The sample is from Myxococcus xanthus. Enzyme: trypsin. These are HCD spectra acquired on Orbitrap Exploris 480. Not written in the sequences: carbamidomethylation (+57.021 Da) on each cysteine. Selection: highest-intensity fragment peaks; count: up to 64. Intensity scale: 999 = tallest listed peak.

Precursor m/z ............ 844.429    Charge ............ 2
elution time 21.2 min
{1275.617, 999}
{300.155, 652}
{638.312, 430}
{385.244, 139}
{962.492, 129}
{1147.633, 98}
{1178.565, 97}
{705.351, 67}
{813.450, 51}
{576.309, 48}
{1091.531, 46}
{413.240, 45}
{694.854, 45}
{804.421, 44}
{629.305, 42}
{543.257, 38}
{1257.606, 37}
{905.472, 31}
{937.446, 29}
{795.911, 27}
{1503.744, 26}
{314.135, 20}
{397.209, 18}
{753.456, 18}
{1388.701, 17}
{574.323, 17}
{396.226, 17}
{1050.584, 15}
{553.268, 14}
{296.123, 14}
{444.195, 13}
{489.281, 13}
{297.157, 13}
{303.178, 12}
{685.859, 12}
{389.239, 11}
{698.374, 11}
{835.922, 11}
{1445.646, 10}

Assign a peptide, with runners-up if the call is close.
1. ALDIPSEGTVESSVQR - secure, 99%

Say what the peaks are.
| m/z | ion |
|---|---|
| 296.123 | int(PSE-H2O) |
| 300.155 | b3 |
| 303.178 | y2 |
| 314.135 | int(PSE) |
| 385.244 | a4 |
| 413.240 | b4 |
| 489.281 | y4 |
| 576.309 | y5 |
| 629.305 | y12-H2O++ |
| 638.312 | y12++ |
| 694.854 | y13++ |
| 705.351 | y6 |
| 804.421 | y7 |
| 835.922 | prec-NH3++ |
| 905.472 | y8 |
| 962.492 | y9 |
| 1091.531 | y10 |
| 1178.565 | y11 |
| 1257.606 | y12-H2O |
| 1275.617 | y12 |
| 1388.701 | y13 |

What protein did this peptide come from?
MarR family transcriptional regulator (HNV28_37370, A0A7Y4IS01), residues 127 to 142.

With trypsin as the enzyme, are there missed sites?
It has none.